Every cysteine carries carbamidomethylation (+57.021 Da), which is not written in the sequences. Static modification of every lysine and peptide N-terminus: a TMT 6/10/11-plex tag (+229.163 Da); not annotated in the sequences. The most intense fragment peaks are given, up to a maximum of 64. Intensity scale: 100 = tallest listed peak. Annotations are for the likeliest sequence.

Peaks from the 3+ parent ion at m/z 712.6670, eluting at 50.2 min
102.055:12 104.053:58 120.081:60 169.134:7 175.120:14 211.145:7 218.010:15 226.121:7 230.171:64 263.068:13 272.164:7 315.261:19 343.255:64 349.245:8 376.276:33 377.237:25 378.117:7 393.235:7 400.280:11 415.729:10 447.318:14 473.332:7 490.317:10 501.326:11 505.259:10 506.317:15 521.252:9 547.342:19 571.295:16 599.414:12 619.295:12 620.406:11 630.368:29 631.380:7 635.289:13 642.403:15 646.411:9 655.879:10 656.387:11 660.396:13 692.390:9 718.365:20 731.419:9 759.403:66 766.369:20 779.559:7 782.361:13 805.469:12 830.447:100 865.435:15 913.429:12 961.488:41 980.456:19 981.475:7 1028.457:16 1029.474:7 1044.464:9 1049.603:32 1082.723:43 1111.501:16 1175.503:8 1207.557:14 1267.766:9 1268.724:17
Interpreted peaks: imm. E (102.055), imm. M (104.053), imm. F (120.081), y1 (175.120), whole tag (230.171), int(MMD) (378.117), b2 (400.280), a3 (473.332), b3 (501.326), y4 (521.252), y5-CH4SO (571.295), b4 (630.368), y5 (635.289), y6-CH4SO (718.365), a5 (731.419), b5 (759.403), y6 (782.361), b6 (830.447), y7-CH4SO (865.435), b7 (961.488), y8-CH4SO (980.456), y8 (1044.464), y9-CH4SO (1111.501), y9 (1175.503), b9 (1207.557)
Sequence: GITEEAMMDFFNAQM[Oxidation]R (confidence 60%); else GITEEAMM[Oxidation]DFFNAQMR (confidence 40%)
The site of the modification is ambiguous.
Source protein: Splicing factor U2AF subunit (U2af2, F2Z3T9)
Residues: 159-174
Protein's organism: Rattus norvegicus

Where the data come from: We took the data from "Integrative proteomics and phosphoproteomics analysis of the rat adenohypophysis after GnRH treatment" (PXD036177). The sample comes from Rattus norvegicus. Proteolytic enzyme: trypsin. Fragmentation: HCD; instrument: Q Exactive HF.